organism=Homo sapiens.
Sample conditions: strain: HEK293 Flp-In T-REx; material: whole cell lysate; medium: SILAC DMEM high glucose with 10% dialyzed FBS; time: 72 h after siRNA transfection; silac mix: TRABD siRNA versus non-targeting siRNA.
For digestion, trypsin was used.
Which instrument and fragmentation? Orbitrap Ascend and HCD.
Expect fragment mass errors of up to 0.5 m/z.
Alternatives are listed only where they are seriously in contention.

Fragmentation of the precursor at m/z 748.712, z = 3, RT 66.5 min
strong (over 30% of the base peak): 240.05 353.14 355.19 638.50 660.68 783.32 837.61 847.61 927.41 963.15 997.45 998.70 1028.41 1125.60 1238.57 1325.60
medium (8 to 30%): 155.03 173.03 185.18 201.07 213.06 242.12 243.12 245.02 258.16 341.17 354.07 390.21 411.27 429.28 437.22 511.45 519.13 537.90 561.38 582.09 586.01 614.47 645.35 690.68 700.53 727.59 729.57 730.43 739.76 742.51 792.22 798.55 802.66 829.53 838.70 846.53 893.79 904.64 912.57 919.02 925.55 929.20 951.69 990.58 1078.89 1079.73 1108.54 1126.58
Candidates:
1. TSMTEEYR[Label:13C(6)15N(4)]VPDGMVGLIIGR[Label:13C(6)15N(4)] (near certain, 99%)
Chemical formula: C83[13C]12H158N18[15N]8O31S2
Intensity explained: 20%
Bonds covered: 9 of 19
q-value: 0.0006
Source protein: Far upstream element-binding protein 2 (KHSRP, Q92945)
Location: 143-162
Protein's organism: Homo sapiens
Neutral mass: 2243.114 Da
Order not shown by the fragments: T1-S2, Y7-D11, G12-V14, G15-I17
Annotation:
185.18  y1
242.12  y2
355.19  y3
638.50  y6
660.68  b11^2+
783.32  y14^2+
912.57  y16^2+
925.55  y9
963.15  y17^2+
1028.41  y18^2+